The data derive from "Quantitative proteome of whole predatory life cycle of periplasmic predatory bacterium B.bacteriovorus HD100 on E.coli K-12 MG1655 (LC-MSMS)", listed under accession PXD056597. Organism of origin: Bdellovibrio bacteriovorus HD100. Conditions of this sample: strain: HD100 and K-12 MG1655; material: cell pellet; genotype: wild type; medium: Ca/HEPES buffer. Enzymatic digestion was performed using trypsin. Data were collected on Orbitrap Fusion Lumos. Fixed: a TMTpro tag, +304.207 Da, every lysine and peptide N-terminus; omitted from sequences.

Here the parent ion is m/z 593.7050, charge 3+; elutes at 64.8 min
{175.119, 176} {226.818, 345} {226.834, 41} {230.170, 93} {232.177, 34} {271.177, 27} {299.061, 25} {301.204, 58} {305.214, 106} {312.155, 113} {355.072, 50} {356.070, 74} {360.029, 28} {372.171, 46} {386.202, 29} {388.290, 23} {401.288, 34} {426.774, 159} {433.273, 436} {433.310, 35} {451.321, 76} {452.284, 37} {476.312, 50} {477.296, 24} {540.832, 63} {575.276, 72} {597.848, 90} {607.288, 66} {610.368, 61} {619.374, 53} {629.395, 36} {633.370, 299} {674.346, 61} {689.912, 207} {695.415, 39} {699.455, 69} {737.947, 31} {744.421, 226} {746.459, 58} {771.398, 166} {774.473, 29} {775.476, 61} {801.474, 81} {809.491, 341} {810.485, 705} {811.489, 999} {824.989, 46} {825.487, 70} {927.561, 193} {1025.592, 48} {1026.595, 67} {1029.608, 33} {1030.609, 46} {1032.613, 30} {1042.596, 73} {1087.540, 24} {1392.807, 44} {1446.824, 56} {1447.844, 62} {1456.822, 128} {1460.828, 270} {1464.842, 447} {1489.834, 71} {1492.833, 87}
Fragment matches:
- 810.485: y7-H2O+
- 633.370: b6++
- 689.912: b7++
- 927.561: y8+
- 175.119: y1+
- 426.774: b2++
- 305.214: tag ion
- 597.848: b5++
- 1042.596: y9+
- 699.455: y6+
- 540.832: b4++
- 746.459: b8++
- 476.312: b3++
- 401.288: y3+
- 737.947: b8-NH3++
- 271.177: y2-NH3+
What it could be:
1. KDVENALLIR, almost certain
Elemental formula: C67[13C]14H141N17[15N]4O22 | Calculated monoisotopic mass: 1778.0911 Da | Precursor error: +1.2 ppm | Share of listed intensity explained: 30% | Cleavages seen: 9 of 9 | Protein's organism: Bdellovibrio bacteriovorus